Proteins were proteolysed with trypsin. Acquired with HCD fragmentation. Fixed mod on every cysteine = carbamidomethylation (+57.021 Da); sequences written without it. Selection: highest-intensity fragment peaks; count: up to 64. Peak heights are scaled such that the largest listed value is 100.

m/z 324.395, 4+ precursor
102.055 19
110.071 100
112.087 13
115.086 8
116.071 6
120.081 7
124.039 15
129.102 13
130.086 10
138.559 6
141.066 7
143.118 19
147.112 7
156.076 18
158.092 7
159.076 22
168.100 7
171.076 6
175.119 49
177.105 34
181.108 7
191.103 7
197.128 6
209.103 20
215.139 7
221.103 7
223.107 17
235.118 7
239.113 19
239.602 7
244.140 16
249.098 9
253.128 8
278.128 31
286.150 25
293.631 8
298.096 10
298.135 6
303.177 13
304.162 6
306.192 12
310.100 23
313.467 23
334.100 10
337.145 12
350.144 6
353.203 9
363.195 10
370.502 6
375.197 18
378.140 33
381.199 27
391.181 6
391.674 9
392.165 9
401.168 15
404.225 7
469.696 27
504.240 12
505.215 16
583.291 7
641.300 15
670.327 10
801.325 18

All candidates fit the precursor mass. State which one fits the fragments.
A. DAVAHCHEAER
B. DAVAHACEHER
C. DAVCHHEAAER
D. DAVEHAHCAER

A, which is DAVAHCHEAER.

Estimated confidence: 99%
What each peak is: 110.07 -> Imm-H, 175.12 -> y(1), 469.70 -> y(7)++, 286.15 -> y(2)-H2O, 313.47 -> y(7)+++, 159.08 -> a(2), 102.06 -> Imm-E, 801.33 -> y(6), 375.20 -> y(3), 505.22 -> y(8)++, 641.30 -> y(5), 401.17 -> y(6)++, 112.09 -> Imm-R-NH3, 337.15 -> y(8)+++, 504.24 -> y(4), 392.17 -> y(6)-H2O++, 158.09 -> y(1)-NH3, 304.16 -> y(2)